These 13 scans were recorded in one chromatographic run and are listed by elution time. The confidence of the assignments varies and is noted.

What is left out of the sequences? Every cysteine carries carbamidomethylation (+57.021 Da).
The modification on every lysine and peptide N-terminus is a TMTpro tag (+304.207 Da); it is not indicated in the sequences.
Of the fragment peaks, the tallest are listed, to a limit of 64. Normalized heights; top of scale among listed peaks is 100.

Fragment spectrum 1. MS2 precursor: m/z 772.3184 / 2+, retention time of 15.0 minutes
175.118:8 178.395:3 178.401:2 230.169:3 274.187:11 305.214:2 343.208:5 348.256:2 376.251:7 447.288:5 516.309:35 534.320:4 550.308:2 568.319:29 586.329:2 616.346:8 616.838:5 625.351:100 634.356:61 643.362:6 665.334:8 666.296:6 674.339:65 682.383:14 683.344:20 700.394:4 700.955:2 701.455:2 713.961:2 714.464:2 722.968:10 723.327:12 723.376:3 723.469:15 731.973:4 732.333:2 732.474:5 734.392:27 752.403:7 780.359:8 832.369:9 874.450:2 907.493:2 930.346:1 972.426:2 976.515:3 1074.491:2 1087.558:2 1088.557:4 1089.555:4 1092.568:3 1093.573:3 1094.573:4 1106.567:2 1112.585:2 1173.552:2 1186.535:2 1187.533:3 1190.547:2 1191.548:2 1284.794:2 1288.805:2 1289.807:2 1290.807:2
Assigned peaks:
175.118: y1
274.187: y2
305.214: tag ion
343.208: y3-H3PO4
348.256: a1
376.251: b1
447.288: b2
516.309: b3-H3PO4
568.319: y5-H3PO4
666.296: y5
723.327: prec-H3PO4++
780.359: b5-H3PO4
832.369: y7-H3PO4
930.346: y7
Rank 1: AAS[+79.9663]PS[+79.9663]PQS[+79.9663]VR, 99%
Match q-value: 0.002
Precursor neutral mass: 1542.622 Da

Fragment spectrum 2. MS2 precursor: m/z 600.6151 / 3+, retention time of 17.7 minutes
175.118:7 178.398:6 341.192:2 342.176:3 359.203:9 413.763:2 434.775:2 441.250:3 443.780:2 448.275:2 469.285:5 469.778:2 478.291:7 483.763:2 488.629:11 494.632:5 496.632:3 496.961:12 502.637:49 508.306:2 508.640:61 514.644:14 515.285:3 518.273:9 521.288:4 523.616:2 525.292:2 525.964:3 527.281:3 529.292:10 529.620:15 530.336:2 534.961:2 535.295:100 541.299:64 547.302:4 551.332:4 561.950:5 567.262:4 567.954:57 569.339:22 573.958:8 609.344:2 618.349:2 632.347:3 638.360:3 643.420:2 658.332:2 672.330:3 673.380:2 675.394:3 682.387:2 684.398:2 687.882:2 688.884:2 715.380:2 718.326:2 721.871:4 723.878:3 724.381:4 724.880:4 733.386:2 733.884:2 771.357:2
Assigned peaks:
175.118: y1
341.192: y3-H2O
342.176: y3-NH3
359.203: y3
483.763: b5-H3PO4++
530.336: b2-H3PO4
551.332: y5-H2O
567.262: b6-H3PO4++
567.954: prec-H3PO4+++
569.339: y5
638.360: y6-H3PO4
643.420: b3-H3PO4
672.330: b8-H3PO4++
718.326: y6-H2O
724.381: b3-NH3
Rank 1: RS[+79.9663]LS[+79.9663]RS[+79.9663]PLPSR, 95%
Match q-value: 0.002
Precursor neutral mass: 1798.823 Da

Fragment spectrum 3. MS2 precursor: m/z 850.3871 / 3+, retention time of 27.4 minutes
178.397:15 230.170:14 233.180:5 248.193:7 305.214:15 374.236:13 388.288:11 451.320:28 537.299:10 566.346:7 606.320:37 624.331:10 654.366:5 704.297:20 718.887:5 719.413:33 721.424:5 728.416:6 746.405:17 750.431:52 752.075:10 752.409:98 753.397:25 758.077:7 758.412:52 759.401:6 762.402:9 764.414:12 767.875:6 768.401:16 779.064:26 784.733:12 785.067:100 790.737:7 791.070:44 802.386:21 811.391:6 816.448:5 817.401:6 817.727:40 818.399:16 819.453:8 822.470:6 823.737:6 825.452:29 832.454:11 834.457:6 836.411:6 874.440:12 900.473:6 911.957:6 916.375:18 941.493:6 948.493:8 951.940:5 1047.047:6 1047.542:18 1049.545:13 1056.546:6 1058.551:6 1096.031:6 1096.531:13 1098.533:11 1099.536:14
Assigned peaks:
305.214: tag ion
451.320: y1
537.299: b2-H3PO4
566.346: y2
704.297: b3-H3PO4
719.413: y8-H3PO4++
750.431: y4
759.401: y8-H2O++
767.875: b8-H3PO4++
768.401: y8++
817.401: y9-NH3++
817.727: prec-H3PO4+++
819.453: y5-H3PO4
825.452: y10-H3PO4++
874.440: y10++
916.375: b5-H3PO4
948.493: y6-H3PO4
Rank 1: S[+79.9663]YS[+79.9663]PDGKES[+79.9663]PSDK, 98%
Precursor neutral mass: 2548.139 Da

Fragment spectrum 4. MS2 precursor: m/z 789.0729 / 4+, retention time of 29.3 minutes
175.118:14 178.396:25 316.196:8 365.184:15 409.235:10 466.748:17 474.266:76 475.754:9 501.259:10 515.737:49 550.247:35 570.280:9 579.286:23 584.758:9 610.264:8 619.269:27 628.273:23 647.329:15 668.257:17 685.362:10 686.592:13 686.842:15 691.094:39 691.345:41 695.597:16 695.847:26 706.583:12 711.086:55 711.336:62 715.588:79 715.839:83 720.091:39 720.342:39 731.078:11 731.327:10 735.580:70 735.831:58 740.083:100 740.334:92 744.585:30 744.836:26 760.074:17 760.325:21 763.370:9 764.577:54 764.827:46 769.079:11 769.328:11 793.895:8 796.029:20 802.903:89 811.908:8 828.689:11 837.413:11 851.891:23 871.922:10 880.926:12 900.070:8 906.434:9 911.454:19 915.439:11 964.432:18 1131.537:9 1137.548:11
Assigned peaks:
175.118: y1
316.196: b3-H3PO4++
365.184: b3++
409.235: b4-H3PO4++
466.748: b5-H3PO4++
474.266: y4
515.737: b5++
550.247: b6-H3PO4++
647.329: y12-H3PO4++
685.362: y7-H3PO4
764.577: prec-H3PO4++++
764.827: prec-H3PO4++++ 13C
802.903: y15-H3PO4++
851.891: y15++
911.454: y9-H3PO4
915.439: b4
1137.548: y11-H3PO4
Rank 1: T[+79.9663]RSWDS[+79.9663]SS[+79.9663]PVDRPEPEAAS[+79.9663]PTTR, 50%; alternatively TRS[+79.9663]WDS[+79.9663]SS[+79.9663]PVDRPEPEAAS[+79.9663]PTTR, 35%
These differ only in where the modification sits.
Precursor neutral mass: 3152.262 Da

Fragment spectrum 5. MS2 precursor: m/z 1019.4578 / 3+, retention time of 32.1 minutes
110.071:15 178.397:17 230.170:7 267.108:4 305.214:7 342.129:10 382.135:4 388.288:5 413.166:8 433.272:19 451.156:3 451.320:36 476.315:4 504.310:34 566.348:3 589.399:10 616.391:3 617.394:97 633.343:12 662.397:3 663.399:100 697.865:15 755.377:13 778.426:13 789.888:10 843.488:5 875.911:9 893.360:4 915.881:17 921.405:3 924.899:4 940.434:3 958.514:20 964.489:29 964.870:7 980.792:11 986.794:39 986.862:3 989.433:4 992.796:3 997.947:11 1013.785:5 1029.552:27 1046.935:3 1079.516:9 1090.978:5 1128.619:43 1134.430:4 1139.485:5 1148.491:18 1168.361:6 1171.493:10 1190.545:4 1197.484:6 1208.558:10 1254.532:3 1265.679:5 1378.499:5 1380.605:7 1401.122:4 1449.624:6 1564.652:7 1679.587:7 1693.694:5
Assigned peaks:
110.071: Imm-H
267.108: internal HE
305.214: tag ion
342.129: internal PED
382.135: internal HED
413.166: internal PEDA
433.272: b1
451.320: y1
476.315: a2
504.310: b2
566.348: y2
589.399: a3
617.394: b3
633.343: b9++
663.399: y3
697.865: b10++
755.377: b11++
778.426: y4
789.888: b12-H3PO4++
843.488: b5
875.911: b14-H3PO4++
924.899: b14++
940.434: b15-H3PO4++
958.514: b6
964.489: y6
964.870: y14++
986.794: prec-H3PO4+++
997.947: b16-H3PO4++
1013.785: prec-NH3+++
1029.552: b7
1046.935: b16++
1079.516: y7
1090.978: b18-H3PO4++
1128.619: b8
1148.491: b19-H3PO4++
1171.493: y19-H3PO4++
1190.545: y8-H2O
1197.484: b19++
1208.558: y8
1254.532: b21-H3PO4++
1265.679: b9
1380.605: y10
1449.624: y11-H3PO4
1564.652: y12-H3PO4
1693.694: y13-H3PO4
Rank 1: QAIPEDAVHEDS[+79.9663]GDEDGEDPDK, 99%
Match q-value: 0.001
Precursor neutral mass: 3055.352 Da

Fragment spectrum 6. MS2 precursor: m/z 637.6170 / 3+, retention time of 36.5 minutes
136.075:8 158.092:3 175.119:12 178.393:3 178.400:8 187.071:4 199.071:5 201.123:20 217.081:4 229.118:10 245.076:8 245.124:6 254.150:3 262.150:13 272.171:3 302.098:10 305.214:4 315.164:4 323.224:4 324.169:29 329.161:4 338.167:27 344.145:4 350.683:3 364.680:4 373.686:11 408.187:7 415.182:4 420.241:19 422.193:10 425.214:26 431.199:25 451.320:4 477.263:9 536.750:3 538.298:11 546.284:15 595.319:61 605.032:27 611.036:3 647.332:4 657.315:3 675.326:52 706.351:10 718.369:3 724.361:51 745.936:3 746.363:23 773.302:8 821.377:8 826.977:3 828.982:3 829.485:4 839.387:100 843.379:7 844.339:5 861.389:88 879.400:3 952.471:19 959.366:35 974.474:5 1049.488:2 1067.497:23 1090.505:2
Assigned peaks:
136.075: Imm-Y
158.092: y1-NH3
175.119: y1
187.071: internal AD
201.123: internal DI-CO
217.081: internal DE-CO
229.118: internal DI
245.076: internal DE
245.124: y2-NH3
262.150: y2
302.098: internal DEG
305.214: tag ion
344.145: internal DID
408.187: y3-NH3
415.182: internal ADID
420.241: b1
425.214: y3
477.263: b2
538.298: y4
546.284: b3-H3PO4
595.319: y5
675.326: b4-H3PO4
706.351: y6-H2O
724.361: y6
746.363: b5-H3PO4
773.302: b4
821.377: y7-H2O
839.387: y7
844.339: b5
861.389: b6-H3PO4
952.471: y8
959.366: b6
974.474: b7-H3PO4
1049.488: y9-H2O
1067.497: y9
Rank 1: N[+0.9840]GS[+79.9663]EADIDEGLYSR, 90%
Precursor neutral mass: 1909.829 Da

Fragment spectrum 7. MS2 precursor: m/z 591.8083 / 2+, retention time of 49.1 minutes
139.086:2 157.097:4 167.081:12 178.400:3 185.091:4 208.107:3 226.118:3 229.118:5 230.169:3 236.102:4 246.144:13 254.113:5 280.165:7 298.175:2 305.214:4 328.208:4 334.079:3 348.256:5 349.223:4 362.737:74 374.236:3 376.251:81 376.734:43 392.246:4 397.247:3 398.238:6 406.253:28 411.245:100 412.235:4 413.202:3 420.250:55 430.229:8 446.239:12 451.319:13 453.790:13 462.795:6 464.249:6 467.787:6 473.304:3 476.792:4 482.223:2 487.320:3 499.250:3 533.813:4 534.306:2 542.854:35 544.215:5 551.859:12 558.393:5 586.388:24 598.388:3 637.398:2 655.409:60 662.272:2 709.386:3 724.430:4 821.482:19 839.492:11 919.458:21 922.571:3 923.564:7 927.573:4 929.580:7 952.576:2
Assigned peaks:
229.118: y2-NH3
246.144: y2
280.165: internal PSL-H2O
298.175: internal PSL
305.214: tag ion
348.256: a1
376.251: b1
413.202: y4-NH3
430.229: y4
473.304: b2
499.250: y5-H3PO4
558.393: a3
586.388: b3
655.409: b4-H3PO4
709.386: y7-H3PO4
839.492: b6-H3PO4
919.458: b6-H2O
952.576: b7-H3PO4
Rank 1: APLS[+79.9663]PSLN, 99%
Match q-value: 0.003
Precursor neutral mass: 1181.602 Da

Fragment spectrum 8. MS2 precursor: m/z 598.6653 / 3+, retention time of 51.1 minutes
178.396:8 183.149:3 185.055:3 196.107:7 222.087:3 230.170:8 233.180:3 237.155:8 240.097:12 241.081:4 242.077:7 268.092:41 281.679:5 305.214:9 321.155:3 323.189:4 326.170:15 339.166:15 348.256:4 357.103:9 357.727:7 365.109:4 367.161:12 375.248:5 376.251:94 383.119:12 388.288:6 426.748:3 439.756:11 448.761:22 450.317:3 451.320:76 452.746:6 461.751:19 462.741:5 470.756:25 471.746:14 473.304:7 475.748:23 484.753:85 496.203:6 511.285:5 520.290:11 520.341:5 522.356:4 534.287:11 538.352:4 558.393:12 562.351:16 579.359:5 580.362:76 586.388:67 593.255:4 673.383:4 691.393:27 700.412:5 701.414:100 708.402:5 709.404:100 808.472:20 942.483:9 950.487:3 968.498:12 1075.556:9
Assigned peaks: no ion series assigned
Rank 1: unassigned
Precursor neutral mass: 1792.974 Da

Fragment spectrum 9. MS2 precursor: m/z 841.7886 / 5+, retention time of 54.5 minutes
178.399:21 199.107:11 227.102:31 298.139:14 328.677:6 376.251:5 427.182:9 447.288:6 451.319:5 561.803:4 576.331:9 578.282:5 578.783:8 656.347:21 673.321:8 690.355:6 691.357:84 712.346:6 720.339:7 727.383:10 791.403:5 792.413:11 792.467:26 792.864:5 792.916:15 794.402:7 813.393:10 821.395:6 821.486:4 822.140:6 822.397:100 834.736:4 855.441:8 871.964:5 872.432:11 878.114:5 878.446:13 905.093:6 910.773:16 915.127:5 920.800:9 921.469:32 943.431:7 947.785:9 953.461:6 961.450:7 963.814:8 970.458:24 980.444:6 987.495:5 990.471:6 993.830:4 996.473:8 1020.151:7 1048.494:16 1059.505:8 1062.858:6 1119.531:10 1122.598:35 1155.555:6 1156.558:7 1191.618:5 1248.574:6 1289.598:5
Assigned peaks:
199.107: internal PE-CO
227.102: internal PE
298.139: internal PEA
328.677: y6++
376.251: b1
427.182: internal PEAE
447.288: b2
561.803: y11++
576.331: b3
656.347: y6
691.357: b4
727.383: y7
794.402: a5
822.397: b5
855.441: y8
905.093: y25+++
921.469: y19-H3PO4++
943.431: y26+++
961.450: y19-H2O++
970.458: y19++
1048.494: b7
1119.531: b8
1122.598: y11
1191.618: y12-H3PO4
1248.574: b9
1289.598: y12
Rank 1: AAEDMPEAEQDLERPPT[+79.9663]PAGGRPDS[+79.9663]PGLQAPAGQQR as its M+1 isotope, 90%
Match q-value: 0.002
Precursor neutral mass: 4203.907 Da (M+1 peak)

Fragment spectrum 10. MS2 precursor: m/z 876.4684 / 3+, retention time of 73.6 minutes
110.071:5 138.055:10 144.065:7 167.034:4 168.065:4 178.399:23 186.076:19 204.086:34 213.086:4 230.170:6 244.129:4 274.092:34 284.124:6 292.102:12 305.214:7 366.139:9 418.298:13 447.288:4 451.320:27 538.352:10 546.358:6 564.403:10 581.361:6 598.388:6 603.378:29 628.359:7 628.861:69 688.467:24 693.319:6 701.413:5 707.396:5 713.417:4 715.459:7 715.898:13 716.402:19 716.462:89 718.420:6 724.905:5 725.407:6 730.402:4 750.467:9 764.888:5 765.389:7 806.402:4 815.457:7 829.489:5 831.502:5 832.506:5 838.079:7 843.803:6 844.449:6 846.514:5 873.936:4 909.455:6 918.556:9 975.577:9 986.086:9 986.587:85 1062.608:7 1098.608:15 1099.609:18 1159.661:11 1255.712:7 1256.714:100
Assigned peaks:
305.214: tag ion
447.288: b3-H3PO4++
451.320: y1
538.352: y2
701.413: y3
715.898: b8-H3PO4++
716.402: b8-H3PO4++ 13C
764.888: b8++
765.389: b8++ 13C
815.457: y4
1098.608: y7
1099.609: y7 13C
Rank 1: KSS[+79.9663]GFAFDPSVNYSK as its M+1 isotope, 60%; alternatively KS[+79.9663]SGFAFDPSVNYSK as its M+1 isotope, 20%
These differ only in where the modification sits.
Precursor neutral mass: 2626.383 Da (M+1 peak)

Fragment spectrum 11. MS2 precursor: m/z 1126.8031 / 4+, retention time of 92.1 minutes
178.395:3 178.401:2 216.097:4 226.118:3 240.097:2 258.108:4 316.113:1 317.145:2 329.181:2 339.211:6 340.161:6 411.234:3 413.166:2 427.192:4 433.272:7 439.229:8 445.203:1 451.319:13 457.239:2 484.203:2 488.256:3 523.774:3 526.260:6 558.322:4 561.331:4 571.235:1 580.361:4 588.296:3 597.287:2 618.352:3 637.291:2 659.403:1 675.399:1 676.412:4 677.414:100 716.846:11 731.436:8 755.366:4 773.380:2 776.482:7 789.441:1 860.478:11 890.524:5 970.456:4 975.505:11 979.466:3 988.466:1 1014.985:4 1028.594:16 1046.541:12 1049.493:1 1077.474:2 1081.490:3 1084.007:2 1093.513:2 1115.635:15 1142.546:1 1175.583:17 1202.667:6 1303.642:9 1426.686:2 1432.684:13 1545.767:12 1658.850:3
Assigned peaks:
216.097: internal SQ
226.118: internal PQ
240.097: internal EQ-H2O
258.108: internal EQ
316.113: internal EDA
317.145: internal SQT
329.181: internal SQI
339.211: y3++
340.161: internal PQN
427.192: internal SPQN
433.272: b1
439.229: internal PQNV
445.203: internal QSQT
451.319: y1
457.239: internal SQIQ
558.322: y7++
561.331: b2
580.361: y2
618.352: b3
659.403: y3-H2O
677.414: y3
731.436: b4
776.482: y4
860.478: b5
890.524: y5
975.505: b6
1046.541: b7
1115.635: y7
1175.583: b8
1202.667: y8
1303.642: b9
1432.684: b10
1545.767: b11
1658.850: b12
Rank 1: QQGLEDAEQELLS[+79.9663]DDASSVSQIQSQTQSPQNVPEK as its M+2 isotope, 55%; alternatively QQGLEDAEQELLSDDASSVSQIQS[+79.9663]QTQSPQNVPEK as its M+2 isotope, 10%; alternatively QQGLEDAEQELLSDDASSVS[+79.9663]QIQSQTQSPQNVPEK as its M+2 isotope, 10%; alternatively QQGLEDAEQELLSDDASS[+79.9663]VSQIQSQTQSPQNVPEK as its M+2 isotope, 10%
These differ only in where the modification sits.
Precursor neutral mass: 4503.183 Da (M+2 peak)

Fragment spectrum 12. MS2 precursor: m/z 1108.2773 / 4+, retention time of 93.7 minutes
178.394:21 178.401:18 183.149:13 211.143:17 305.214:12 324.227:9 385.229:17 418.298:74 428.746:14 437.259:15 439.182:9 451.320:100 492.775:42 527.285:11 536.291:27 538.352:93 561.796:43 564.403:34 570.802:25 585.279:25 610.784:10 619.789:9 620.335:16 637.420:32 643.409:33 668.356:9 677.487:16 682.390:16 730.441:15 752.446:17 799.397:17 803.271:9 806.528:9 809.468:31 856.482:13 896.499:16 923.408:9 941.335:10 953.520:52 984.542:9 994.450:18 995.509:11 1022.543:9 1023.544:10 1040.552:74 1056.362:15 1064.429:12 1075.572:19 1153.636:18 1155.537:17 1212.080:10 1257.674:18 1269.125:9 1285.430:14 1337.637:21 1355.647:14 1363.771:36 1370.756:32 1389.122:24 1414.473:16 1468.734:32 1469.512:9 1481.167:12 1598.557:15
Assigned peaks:
183.149: internal IP-CO
211.143: internal IP
305.214: tag ion
324.227: internal PLL
418.298: b1
439.182: internal PPED
451.320: y1
538.352: y2
637.420: y3
643.409: b3
682.390: y11++
730.441: b4
752.446: y4
809.468: y5
856.482: b6-H3PO4
896.499: y6
953.520: y7
984.542: b7-H3PO4
1022.543: y8-H2O
1023.544: y8-H2O 13C
1040.552: y8
1153.636: y9
1257.674: b10-H3PO4
1337.637: b10-H2O
1355.647: b10
1363.771: y11
1370.756: b11-H3PO4
1389.122: y23++
1468.734: b11
1481.167: y25++
Rank 1: LPQSGS[+79.9663]QSSVIPSPPEDDEEEDNDEPLLSGSGDVSK as its M+1 isotope, 60%; alternatively LPQS[+79.9663]GSQSSVIPSPPEDDEEEDNDEPLLSGSGDVSK as its M+1 isotope, 25%
These differ only in where the modification sits.
Precursor neutral mass: 4429.080 Da (M+1 peak)

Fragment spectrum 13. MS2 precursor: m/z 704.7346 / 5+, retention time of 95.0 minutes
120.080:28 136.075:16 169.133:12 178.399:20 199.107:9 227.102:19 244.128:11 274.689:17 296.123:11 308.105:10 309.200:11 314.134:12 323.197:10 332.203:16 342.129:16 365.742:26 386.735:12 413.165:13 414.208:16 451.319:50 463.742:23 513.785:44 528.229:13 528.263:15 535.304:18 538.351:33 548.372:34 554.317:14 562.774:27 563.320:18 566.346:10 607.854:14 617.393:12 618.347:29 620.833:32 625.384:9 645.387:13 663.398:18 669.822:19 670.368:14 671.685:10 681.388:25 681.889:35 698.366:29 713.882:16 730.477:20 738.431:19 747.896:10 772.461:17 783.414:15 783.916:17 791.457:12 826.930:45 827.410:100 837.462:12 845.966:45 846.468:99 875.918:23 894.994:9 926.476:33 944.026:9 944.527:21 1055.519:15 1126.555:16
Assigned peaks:
120.080: Imm-F
136.075: Imm-Y
199.107: internal PE-CO
227.102: internal PE
296.123: internal PES-H2O
308.105: internal FC
314.134: internal PES
386.735: y4++
451.319: y1
513.785: y8-H3PO4++
528.229: internal PESVD
535.304: b2
538.351: y2
562.774: y8++
563.320: y9-H3PO4++
620.833: y10-H3PO4++
669.822: y10++
670.368: a3
698.366: b3
713.882: y12-H3PO4++
772.461: y4
826.930: y14-H3PO4++
827.410: b4
875.918: y14++
926.476: b5
1055.519: b6
1126.555: b7
Rank 1: ETYEVEASTFCFPESVDVGGAS[+79.9663]PHSK as its M+1 isotope, 99%
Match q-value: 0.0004
Precursor neutral mass: 3518.637 Da (M+1 peak)

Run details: The sample under study is from Homo sapiens. Recorded for this sample: extract: phosphopeptide enrichment (Fe-NTA). Proteins were subjected to digestion with trypsin. Fragmentation was carried out by HCD, with Orbitrap Fusion Lumos as the instrument.